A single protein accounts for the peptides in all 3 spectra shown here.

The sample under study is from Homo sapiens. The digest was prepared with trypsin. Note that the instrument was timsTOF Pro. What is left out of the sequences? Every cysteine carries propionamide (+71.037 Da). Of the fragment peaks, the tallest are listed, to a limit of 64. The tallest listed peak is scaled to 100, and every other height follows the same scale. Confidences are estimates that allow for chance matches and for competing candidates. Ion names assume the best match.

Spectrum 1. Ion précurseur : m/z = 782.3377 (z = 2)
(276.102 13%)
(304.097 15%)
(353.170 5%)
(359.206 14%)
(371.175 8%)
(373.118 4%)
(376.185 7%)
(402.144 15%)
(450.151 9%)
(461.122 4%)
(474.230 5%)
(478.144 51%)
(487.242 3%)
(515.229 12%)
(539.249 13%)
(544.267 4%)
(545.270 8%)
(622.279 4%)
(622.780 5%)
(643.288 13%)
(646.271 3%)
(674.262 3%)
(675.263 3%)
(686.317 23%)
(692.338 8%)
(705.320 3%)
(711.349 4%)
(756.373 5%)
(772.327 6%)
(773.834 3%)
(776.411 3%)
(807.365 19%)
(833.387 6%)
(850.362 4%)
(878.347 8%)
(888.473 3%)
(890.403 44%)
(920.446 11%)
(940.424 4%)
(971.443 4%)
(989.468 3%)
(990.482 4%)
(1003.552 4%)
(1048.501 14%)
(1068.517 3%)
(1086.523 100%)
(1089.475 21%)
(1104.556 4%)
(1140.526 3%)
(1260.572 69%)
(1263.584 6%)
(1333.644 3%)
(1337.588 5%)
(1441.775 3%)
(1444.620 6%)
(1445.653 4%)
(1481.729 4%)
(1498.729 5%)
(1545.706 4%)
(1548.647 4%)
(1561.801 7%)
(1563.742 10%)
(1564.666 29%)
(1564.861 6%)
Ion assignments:
- 376.185: y3 +NDK
- 539.249: y4 +Y
- 686.317: y5 +F
- 833.387: y6 +F
- 890.403: y7 +G
- 989.468: y8 +V
- 1086.523: y9 +P
- 1260.572: y10 +C
- 304.097: b2 +CE
- 478.144: b3 +C
- 674.262: b5 +PV
- 878.347: b7 +GF
- 971.443: y8-H2O
- 1068.517: y9-H2O
- 622.279: y10-NH3^2
- 276.102: a2
- 450.151: a3
- 646.271: a5
- 850.362: a7
- 773.834: parent-NH3^2
- 371.175: int CPV
- 515.229: int GFFY
- 711.349: int PVGFFY
- 622.780: y10-NH3^2 M+1
Proposed peptide: CECPVGFFYNDK
Assignment confidence: 99%

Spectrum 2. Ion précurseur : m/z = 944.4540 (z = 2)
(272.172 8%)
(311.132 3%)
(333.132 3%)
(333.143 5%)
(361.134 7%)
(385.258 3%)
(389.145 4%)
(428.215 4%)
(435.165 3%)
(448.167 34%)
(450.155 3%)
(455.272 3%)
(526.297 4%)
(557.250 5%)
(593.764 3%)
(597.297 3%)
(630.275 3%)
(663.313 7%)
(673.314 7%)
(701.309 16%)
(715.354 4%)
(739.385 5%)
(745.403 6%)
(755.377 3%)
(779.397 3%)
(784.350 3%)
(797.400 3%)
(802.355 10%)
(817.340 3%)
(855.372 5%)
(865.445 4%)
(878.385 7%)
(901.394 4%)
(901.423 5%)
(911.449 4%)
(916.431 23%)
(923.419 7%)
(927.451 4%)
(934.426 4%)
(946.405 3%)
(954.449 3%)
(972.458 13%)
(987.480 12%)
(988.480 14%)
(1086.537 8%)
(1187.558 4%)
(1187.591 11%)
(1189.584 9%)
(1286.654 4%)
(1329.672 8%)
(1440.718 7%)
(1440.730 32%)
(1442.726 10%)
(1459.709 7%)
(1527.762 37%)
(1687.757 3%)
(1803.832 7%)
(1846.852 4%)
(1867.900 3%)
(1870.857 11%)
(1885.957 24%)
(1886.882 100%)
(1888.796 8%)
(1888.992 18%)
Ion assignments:
- 385.258: y3 +PIR
- 916.431: y7
- 987.480: y8 +A
- 1086.537: y9 +V
- 1187.591: y10 +T
- 1286.654: y11 +V
- 1440.730: y13 +PG
- 1527.762: y14 +S
- 361.134: b2 +CW
- 448.167: b3 +S
- 701.309: b6 +PGV
- 802.355: b7 +T
- 901.423: b8 +V
- 972.458: b9 +A
- 673.314: y5-NH3
- 755.377: y14-H2O^2
- 784.350: b7-H2O
- 954.449: b9-H2O
- 333.143: a2
- 988.480: y8 M+1
Proposed peptide: CWSPGVTVAPEMCPIR
Assignment confidence: 98%

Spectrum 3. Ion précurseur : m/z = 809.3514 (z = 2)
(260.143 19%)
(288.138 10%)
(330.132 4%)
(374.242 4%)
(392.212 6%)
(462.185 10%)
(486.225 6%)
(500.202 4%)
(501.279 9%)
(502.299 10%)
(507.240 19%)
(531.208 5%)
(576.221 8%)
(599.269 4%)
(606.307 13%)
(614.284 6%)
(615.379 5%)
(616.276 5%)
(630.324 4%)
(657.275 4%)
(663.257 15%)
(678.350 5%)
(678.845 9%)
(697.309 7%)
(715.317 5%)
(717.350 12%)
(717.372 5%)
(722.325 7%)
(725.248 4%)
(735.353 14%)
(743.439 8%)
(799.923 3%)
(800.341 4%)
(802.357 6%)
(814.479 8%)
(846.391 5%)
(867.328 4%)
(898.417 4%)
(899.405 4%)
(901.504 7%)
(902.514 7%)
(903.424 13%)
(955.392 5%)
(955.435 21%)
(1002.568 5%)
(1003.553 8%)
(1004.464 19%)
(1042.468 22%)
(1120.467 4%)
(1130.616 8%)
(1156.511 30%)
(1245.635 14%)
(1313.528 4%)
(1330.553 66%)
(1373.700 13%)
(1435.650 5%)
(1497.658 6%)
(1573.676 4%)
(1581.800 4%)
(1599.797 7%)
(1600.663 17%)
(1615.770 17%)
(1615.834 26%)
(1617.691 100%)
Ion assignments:
- 392.212: y4
- 507.240: y5 +D
- 606.307: y6 +V
- 735.353: y7 +E
- 898.417: y8 +Y
- 955.435: y9 +G
- 1042.468: y10 +S
- 1156.511: y11 +N
- 1330.553: y12 +C
- 722.325: y13^2 +I
- 288.138: b2 +CI
- 462.185: b3 +C
- 576.221: b4 +N
- 663.257: b5 +S
- 1313.528: b11
- 717.350: y7-H2O
- 657.275: y12-NH3^2
- 260.143: a2
- 800.341: parent-H2O^2
- 1617.691: parent
Proposed peptide: CICNSGYEVDSTGK
Assignment confidence: 99%

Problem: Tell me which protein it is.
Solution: Fibrillin-1 (FBN1, P35555).